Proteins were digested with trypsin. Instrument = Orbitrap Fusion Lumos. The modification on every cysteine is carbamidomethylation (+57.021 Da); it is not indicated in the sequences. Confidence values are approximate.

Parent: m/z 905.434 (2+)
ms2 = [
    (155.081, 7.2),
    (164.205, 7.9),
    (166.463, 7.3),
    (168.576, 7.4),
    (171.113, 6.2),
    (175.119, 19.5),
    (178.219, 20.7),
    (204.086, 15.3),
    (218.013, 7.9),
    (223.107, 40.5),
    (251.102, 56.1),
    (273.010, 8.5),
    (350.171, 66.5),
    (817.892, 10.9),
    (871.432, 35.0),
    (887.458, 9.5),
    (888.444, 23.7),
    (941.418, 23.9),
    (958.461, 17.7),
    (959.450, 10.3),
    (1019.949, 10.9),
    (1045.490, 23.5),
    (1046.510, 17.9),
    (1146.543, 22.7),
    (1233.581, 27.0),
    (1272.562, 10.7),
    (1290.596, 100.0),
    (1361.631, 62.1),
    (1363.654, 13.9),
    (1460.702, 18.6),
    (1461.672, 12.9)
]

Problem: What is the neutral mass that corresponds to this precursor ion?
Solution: Result 1808.853 Da; calc: (m/z − 1.00728) × 2.

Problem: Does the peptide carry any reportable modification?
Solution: No, none to report.

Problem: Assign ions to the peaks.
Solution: 175.119 y1+ +R, 871.432 y7+, 958.461 y8+ +S, 1045.490 y9+ +S, 1146.543 y10+ +T, 1233.581 y11+ +S, 1290.596 y12+ +G, 1361.631 y13+ +A, 1460.702 y14+ +V, 251.102 b2+ +SY, 350.171 b3+ +V, 223.107 a2+, 171.113 internal-VA

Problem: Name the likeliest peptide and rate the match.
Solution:
1. SYVVAGSTSSPSVSYYR (near certain)

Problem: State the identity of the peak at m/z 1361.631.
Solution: m/z 1361.631 corresponds to y13+, i.e. the last 13 residues (AGSTSSPSVSYYR), charge 1+.

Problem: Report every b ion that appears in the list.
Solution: b2 and b3.

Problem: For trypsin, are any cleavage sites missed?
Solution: None present.

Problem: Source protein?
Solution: Phosphoinositide 3-kinase regulatory subunit 4 (PIK3R4, Q99570), residues 1276 to 1292.